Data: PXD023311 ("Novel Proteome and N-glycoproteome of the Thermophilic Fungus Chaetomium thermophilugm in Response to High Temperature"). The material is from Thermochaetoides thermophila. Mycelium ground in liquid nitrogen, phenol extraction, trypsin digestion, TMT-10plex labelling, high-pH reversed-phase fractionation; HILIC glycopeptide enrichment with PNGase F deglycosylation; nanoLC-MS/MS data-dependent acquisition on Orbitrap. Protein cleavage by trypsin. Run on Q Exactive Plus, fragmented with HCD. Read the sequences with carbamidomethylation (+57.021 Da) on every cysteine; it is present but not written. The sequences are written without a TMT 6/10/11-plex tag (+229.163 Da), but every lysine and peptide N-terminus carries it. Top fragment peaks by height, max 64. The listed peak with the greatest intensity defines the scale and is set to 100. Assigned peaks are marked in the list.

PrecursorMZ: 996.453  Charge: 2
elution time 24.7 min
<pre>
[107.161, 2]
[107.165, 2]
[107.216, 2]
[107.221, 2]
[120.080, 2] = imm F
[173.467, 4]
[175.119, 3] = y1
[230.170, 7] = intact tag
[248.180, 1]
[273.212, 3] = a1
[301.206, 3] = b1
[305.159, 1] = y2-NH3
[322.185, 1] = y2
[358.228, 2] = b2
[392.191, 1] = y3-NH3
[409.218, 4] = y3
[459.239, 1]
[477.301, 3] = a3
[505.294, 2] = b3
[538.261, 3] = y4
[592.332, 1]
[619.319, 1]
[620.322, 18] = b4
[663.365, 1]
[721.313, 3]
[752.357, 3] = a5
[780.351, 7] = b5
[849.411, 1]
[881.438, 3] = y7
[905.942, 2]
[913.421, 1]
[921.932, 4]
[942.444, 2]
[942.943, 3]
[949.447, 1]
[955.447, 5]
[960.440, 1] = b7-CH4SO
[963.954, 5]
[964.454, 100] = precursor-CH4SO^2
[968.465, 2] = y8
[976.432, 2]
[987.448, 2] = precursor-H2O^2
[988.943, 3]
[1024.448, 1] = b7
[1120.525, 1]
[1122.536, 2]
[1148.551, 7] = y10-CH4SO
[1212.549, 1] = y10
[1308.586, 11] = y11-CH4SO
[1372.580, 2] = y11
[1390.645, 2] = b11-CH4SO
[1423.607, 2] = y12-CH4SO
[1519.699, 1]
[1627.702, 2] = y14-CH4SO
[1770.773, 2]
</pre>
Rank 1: AGFDCPM(+15.99)STLEESFR
Assignment confidence: confident, 99%
Next best: none
Modifications: oxidation on M7
Elemental formula: C82[13C]4H131N20[15N]O29S2
Explained intensity: 78%
Species: Chaetomium thermophilum
Observed mass: 1990.891 Da